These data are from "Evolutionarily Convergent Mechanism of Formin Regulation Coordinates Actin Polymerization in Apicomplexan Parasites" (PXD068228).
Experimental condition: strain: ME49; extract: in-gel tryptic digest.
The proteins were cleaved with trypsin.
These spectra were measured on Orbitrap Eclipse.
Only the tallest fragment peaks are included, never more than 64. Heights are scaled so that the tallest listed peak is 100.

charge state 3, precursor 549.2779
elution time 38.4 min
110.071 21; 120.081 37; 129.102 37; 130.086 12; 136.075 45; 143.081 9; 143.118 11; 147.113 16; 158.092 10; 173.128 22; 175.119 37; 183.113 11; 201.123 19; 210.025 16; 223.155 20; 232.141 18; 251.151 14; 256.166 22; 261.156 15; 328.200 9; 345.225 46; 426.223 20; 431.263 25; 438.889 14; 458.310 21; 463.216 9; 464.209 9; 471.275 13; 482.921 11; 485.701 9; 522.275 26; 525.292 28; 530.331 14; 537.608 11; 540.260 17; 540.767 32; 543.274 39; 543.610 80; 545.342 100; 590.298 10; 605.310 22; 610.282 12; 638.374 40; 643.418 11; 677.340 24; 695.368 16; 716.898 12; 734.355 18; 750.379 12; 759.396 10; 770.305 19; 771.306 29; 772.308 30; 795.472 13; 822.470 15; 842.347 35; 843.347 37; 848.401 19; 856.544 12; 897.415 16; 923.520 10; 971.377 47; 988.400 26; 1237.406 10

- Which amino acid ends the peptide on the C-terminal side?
  Arginine (R)

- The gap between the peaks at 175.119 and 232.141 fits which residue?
  The match is glycine (G): gap 57.022, residue mass 57.021.

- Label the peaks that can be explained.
  158.092 y1-17, 175.119 y1, 232.141 y2, 328.200 y3-17, 345.225 y3, 458.310 y4, 485.701 b9-18^2, 543.274 p-18^3, 545.342 y5, 750.379 y14-18^2, 770.305 b6-17, 971.377 b9-17, 988.400 b9

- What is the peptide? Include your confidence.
  QEEREDSGGISIIGR
Reliability: 99%

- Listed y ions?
  y1, y2, y3, y4 and y5.

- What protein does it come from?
  Transmembrane protein (TGME49_313440, A0A125YI56), residues 124 to 138.

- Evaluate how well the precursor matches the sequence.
  That is an error of +3.1 ppm, since the calculated m/z is 549.2762.

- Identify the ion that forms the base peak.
  m/z 545.342 is y5: the last 5 residues (SIIGR), charge 1+.